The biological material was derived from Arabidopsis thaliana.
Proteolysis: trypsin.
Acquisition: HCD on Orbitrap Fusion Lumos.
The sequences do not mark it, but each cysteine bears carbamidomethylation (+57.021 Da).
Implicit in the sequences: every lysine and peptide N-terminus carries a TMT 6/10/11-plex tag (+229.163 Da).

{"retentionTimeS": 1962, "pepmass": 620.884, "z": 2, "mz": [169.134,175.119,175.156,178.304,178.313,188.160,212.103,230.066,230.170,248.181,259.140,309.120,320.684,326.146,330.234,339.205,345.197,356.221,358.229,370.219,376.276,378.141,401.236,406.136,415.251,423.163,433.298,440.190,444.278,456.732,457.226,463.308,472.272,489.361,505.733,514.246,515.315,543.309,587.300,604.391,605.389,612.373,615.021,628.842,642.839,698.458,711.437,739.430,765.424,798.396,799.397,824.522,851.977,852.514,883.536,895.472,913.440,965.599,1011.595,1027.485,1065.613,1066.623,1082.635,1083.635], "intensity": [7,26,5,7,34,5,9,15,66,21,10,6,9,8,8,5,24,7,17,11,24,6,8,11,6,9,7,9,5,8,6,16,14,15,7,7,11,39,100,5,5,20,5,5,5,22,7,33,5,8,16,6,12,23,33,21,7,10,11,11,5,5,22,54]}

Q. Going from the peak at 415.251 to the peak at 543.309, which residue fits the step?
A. The residue matching the gap of 128.058 is glutamine (Q), residue mass 128.059.

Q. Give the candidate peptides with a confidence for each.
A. QGQPVLITR
Assignment confidence: high

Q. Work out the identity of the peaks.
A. 175.119 y1 | 698.458 y6 | 883.536 y8 | 358.229 b1 | 415.251 b2 | 543.309 b3 | 739.430 b5 | 852.514 b6 | 965.599 b7 | 259.140 y2-NH3 | 330.234 a1 | 515.315 a3 | 711.437 a5 | 824.522 a6 | 612.373 prec-NH3^2 | 230.170 intact tag

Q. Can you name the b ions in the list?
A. b1, b2, b3, b5, b6 and b7.

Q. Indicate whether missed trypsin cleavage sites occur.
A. None present.

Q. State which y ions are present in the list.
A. y1, y6 and y8.